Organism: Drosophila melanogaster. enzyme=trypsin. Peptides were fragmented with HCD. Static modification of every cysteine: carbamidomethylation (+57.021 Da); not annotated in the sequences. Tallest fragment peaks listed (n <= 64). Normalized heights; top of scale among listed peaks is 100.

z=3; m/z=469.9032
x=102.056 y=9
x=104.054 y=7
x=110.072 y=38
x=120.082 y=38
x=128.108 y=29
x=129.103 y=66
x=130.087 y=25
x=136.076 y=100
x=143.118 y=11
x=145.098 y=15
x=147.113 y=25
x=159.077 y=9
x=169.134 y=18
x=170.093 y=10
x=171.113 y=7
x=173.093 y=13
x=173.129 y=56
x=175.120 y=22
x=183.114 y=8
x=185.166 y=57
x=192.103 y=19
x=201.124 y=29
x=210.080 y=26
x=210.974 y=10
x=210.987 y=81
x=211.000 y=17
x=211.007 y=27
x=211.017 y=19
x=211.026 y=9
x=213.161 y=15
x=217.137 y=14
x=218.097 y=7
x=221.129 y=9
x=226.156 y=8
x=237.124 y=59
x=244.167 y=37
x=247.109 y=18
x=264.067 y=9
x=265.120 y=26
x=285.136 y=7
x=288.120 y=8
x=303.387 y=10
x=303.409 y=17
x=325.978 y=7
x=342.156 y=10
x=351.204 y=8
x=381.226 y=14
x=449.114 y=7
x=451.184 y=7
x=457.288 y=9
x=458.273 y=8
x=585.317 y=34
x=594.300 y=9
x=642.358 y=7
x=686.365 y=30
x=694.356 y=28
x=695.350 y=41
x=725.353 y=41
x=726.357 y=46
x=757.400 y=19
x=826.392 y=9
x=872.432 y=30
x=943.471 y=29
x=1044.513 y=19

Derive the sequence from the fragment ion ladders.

Precursor m/z 469.9032 at 3+ works out to 1406.688 Da neutral mass.

y ions, from the C-terminus, starting at water plus a proton (19.018):
y1 147.113: +128.095 = K
y2 244.167: +97.054 = P
y3 381.226: +137.059 = H
y5 585.317: +204.091 = possibly F + G
y6 686.365: +101.048 = T
y7 757.400: +71.035 = A
y8 872.432: +115.032 = D
y9 943.471: +71.039 = A
y10 1044.513: +101.042 = T
Gap from the last y ion to MH+: 363.18 = residues left unassigned

Putting the steps together: [gap 363.18]TADAT[gap 204.091]HPK. This is not a full sequence.

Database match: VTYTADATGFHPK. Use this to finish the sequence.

Gap 363.18 -> VTY (363.179)
Gap 204.091 -> GF (204.090)
The whole peptide comes to 1406.683 Da, against 1406.688 measured.

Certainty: firm, 99%
Peak annotations:
| m/z | ion |
|---|---|
| 136.076 | imm(Y) |
| 129.103 | y1-H2O |
| 173.129 | a2 |
| 110.072 | imm(H) |
| 120.082 | imm(F) |
| 244.167 | y2 |
| 585.317 | y5 |
| 872.432 | y8 |
| 686.365 | y6 |
| 201.124 | b2 |
| 943.471 | y9 |
| 147.113 | y1 |
| 130.087 | y1-NH3 |
| 1044.513 | y10 |
| 757.400 | y7 |
| 381.226 | y3 |
| 342.156 | internal-GFH |
| 288.120 | internal-TAD |
| 226.156 | y2-H2O |
| 183.114 | b2-H2O |
| 451.184 | internal-YTAD |